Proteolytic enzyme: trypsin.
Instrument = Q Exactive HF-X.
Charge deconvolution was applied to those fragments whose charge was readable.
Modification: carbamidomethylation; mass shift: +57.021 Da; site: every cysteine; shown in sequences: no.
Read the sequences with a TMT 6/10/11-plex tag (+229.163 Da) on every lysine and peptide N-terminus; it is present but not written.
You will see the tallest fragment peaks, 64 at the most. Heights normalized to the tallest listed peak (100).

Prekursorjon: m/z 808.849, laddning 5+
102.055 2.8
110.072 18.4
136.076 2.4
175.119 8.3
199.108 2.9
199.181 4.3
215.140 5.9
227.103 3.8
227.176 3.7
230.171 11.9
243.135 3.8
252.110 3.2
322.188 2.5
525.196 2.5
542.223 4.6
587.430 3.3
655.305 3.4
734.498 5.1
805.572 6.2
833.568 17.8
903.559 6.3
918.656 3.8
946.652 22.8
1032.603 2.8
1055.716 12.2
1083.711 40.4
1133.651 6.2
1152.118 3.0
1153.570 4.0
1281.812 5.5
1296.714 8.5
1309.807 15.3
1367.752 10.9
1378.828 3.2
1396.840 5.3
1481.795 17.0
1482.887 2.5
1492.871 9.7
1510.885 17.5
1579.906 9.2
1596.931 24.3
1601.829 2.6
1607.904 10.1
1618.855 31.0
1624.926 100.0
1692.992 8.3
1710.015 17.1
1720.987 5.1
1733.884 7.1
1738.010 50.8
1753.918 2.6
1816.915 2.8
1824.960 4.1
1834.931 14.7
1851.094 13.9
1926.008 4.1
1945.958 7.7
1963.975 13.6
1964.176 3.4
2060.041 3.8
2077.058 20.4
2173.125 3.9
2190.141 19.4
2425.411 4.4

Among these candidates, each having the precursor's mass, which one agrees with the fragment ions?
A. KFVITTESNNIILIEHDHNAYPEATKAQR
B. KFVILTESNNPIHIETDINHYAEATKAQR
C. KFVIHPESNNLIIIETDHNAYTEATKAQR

Option C, KFVIHPESNNLIIIETDHNAYTEATKAQR.

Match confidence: secure
Ions assigned: imm(E) at 102.055 | imm(H) at 110.072 | imm(Y) at 136.076 | y1 at 175.119 | internal PE-28 at 199.108 | internal LI-28 at 199.181 | internal IE-28 at 215.140 | internal PE at 227.103 | internal LI at 227.176 | intact tag at 230.171 | internal IE at 243.135 | internal HN at 252.110 | internal PESNN at 542.223 | b1 at 587.430 | internal PESNNL at 655.305 | b2 at 734.498 | a3 at 805.572 | b3 at 833.568 | y6 at 903.559 | a4 at 918.656 | b4 at 946.652 | y7 at 1032.603 | a5 at 1055.716 | b5 at 1083.711 | y8 at 1133.651 | y18^2+ at 1152.118 | a7 at 1281.812 | y9 at 1296.714 | b7 at 1309.807 | y10 at 1367.752 | b8-18 at 1378.828 | b8 at 1396.840 | y11 at 1481.795 | a9 at 1482.887 | b9-18 at 1492.871 | b9 at 1510.885 | a10 at 1596.931 | y12-17 at 1601.829 | b10-17 at 1607.904 | y12 at 1618.855 | b10 at 1624.926 | a11 at 1710.015 | b11-17 at 1720.987 | y13 at 1733.884 | b11 at 1738.010 | y14-18 at 1816.915 | y14 at 1834.931 | b12 at 1851.094 | y15-18 at 1945.958 | y15 at 1963.975 | b13 at 1964.176 | y16-17 at 2060.041 | y16 at 2077.058 | y17-17 at 2173.125 | y17 at 2190.141